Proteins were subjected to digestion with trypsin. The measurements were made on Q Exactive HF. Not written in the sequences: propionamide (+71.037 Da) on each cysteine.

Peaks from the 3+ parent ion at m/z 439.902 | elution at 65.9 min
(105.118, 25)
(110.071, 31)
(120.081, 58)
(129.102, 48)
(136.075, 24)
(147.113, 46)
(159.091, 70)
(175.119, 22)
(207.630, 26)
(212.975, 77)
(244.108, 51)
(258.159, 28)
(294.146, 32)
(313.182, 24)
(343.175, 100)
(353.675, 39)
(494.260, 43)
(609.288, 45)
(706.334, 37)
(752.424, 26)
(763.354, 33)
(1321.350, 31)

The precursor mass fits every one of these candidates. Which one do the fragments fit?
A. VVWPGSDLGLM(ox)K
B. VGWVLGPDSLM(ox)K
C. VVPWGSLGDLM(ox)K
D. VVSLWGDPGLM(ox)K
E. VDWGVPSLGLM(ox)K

The peptide is VGWVLGPDSLM(ox)K (B).

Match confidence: 0.99
Peaks accounted for: 343.175 is b_3; 159.091 is imm(W); 244.108 is GW internal; 129.102 is a_2; 147.113 is y_1; 609.288 is y_5; 494.260 is y_4; 353.675 is y_6(2+); 706.334 is y_6; 763.354 is y_7; 294.146 is y_2